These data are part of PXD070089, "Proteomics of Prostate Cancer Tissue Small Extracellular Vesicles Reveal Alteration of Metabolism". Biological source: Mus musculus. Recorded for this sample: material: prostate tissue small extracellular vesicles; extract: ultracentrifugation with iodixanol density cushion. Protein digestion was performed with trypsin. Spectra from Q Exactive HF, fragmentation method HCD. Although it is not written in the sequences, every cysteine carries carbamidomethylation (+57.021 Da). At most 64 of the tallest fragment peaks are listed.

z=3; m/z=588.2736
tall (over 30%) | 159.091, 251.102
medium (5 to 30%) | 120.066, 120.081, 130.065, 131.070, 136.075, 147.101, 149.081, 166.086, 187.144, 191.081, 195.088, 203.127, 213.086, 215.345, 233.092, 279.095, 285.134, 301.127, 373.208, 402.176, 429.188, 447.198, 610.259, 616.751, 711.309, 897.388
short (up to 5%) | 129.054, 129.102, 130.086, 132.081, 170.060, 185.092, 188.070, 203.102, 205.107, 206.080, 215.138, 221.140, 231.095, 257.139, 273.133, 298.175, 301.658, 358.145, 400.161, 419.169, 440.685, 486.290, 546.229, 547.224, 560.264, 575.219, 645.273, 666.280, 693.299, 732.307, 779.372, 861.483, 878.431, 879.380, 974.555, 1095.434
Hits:
- HFDFMGTCVHVLAQT, favoured
Explained peaks: 120.066 y1; 120.081 immonium F; 231.095 y2-NH3; 257.139 a2; 285.134 b2; 400.161 b3; 547.224 b4; 616.751 b10²⁺; 666.280 b11²⁺; 1095.434 b9